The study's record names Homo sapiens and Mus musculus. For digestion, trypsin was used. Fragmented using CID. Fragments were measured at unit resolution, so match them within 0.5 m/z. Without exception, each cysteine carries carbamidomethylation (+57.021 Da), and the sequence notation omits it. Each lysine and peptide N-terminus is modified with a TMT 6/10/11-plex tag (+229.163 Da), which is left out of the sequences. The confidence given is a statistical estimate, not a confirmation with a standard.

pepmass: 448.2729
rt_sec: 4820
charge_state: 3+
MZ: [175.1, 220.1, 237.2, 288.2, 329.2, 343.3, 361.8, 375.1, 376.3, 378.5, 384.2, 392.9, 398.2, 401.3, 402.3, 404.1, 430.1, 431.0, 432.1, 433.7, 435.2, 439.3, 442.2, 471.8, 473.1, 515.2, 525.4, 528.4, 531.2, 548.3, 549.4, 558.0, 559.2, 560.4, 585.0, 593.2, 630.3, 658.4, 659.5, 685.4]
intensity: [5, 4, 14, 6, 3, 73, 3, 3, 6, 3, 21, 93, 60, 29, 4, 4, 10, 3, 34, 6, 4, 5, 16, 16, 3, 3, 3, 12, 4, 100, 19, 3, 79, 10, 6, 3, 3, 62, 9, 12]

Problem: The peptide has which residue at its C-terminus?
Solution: That is arginine (R).

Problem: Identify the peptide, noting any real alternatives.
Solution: VTEVHFLLR
Est. probability: 0.99

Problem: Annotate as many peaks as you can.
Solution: y1 at 175.1, y2 at 288.2, b1 at 329.2, y5++ at 343.3, y6++ at 392.9, b5++ at 398.2, y3 at 401.3, b2 at 430.1, b2 isotope at 431.0, prec-H2O+++ at 442.2, b6++ at 471.8, b7++ at 528.4, y4 at 548.3, y4 isotope at 549.4, b3 at 559.2, b3 isotope at 560.4, b8++ at 585.0, b4 at 658.4, b4 isotope at 659.5, y5 at 685.4

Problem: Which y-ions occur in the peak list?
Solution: y1, y2, y3, y4, y5 and y6.